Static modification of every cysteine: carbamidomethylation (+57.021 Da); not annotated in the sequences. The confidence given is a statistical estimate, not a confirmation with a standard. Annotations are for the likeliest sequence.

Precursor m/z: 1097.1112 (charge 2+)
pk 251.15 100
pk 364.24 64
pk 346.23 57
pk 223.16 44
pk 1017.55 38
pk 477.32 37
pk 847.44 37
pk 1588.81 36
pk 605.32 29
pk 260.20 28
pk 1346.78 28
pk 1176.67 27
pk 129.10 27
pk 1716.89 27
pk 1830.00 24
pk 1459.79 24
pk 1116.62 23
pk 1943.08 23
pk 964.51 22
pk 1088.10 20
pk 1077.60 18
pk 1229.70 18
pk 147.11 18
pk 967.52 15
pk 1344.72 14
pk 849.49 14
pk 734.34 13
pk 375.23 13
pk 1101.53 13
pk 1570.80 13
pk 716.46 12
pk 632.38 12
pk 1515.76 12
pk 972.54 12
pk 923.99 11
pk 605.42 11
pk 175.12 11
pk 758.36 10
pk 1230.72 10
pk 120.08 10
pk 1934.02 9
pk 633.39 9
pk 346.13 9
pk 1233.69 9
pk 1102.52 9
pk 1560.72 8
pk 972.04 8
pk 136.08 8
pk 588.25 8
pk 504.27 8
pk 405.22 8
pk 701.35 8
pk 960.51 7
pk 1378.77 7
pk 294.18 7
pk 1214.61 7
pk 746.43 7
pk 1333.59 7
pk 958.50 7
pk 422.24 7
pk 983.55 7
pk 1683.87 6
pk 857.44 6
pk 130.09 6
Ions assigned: 147.11 -> y(1) +K; 260.20 -> y(2) +I; 375.23 -> y(3) +D; 504.27 -> y(4) +E; 605.32 -> y(5) +T; 847.44 -> y(7) +LE; 1017.55 -> y(9) +GI; 1116.62 -> y(10) +V; 1229.70 -> y(11) +I; 1344.72 -> y(12) +D; 1588.81 -> y(14) +ED; 1716.89 -> y(15) +K; 1830.00 -> y(16) +L; 1943.08 -> y(17) +I; 972.04 -> y(17) 2+; 251.15 -> b(2) +HL; 364.24 -> b(3) +I; 477.32 -> b(4) +L; 605.42 -> b(5) +K; 849.49 -> b(7) +ED; 964.51 -> b(8) +D; 1077.60 -> b(9) +I; 1176.67 -> b(10) +V; 1233.69 -> b(11) +G; 1346.78 -> b(12) +I; 1934.02 -> b(17); 967.52 -> b(17) 2+; 129.10 -> y(1)-H2O; 130.09 -> y(1)-NH3; 1570.80 -> y(14)-H2O; 346.23 -> b(3)-H2O; 716.46 -> b(6)-H2O; 958.50 -> b(17)-H2O 2+; 223.16 -> a(2); 1088.10 -> prec-H2O 2+; 972.54 -> y(17) 2+ M+1
Best hit: HLILKEDDIVGILETEDIK
Confidence: near certain, 99%
Calculated mass: 2192.1940 Da
Precursor mass error: +6.3 ppm
Intensity explained: 78%
Bond coverage: 15 of 18
From protein: 20 kDa chaperonin, chloroplastic (CPN20, O65282)
Taxon: Arabidopsis thaliana
Measured neutral mass: 2192.208 Da
Stretches of unproven order: H1-L2, E6-D7, L13-E14

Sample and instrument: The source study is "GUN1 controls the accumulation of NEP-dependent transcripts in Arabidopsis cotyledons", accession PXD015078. The material is from Arabidopsis thaliana. Recorded for this sample: strain: Col-0; genotype: wild type; material: seedlings (cotyledons); treatment: none (no lincomycin); time: 6 days after sowing; extract: soluble protein fraction. Peptides were produced with trypsin as the protease. Instrument of acquisition: Q Exactive.